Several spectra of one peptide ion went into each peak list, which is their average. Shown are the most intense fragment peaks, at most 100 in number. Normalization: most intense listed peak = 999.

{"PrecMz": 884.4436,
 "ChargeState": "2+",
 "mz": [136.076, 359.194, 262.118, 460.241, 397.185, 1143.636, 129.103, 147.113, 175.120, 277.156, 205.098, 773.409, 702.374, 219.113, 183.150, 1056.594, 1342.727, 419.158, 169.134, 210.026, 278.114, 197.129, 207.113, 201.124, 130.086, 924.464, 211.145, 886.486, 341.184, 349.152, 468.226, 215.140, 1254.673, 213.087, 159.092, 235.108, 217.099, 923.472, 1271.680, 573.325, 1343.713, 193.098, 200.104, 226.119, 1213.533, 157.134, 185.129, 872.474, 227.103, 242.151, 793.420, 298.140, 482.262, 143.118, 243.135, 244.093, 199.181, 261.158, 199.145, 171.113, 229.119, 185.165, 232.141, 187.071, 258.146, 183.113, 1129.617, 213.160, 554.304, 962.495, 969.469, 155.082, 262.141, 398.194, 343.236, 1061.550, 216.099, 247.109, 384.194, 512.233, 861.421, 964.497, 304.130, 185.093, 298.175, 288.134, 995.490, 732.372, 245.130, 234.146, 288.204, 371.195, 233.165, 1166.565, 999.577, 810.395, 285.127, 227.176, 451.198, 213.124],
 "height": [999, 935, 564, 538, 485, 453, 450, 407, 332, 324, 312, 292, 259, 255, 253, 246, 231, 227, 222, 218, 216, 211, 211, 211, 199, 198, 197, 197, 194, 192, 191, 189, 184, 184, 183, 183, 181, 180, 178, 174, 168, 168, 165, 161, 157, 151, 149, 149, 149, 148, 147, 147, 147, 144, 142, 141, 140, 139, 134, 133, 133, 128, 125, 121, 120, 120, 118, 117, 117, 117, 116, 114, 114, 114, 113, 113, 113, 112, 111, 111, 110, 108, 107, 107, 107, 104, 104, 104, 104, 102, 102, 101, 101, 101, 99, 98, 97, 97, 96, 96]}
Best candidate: FGGYAQ(deam)SGLLAEITPDK [99%]
Chemical formula: C80H122N18O27; Theoretical neutral mass: 1766.8727 Da; Explained intensity: 39%; Species: Escherichia coli; Stretches of unproven order: F1-G2, A5-Q6
What each peak is:
136.076 immonium Y
359.194 y3
262.118 b3
460.241 y4
1143.636 y11
129.103 y1-H2O
147.113 y1
205.098 b2
773.409 y7
702.374 y6
1056.594 y10
278.114 GGY internal
130.086 y1-NH3
886.486 y8
341.184 y3-H2O
349.152 GGYA internal
1254.673 y12-H2O
573.325 y5
1343.713 y13
258.146 SGL internal
262.141 y2
995.490 b10
999.577 y9

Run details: Origin (species): Escherichia coli. Acquired with HCD fragmentation.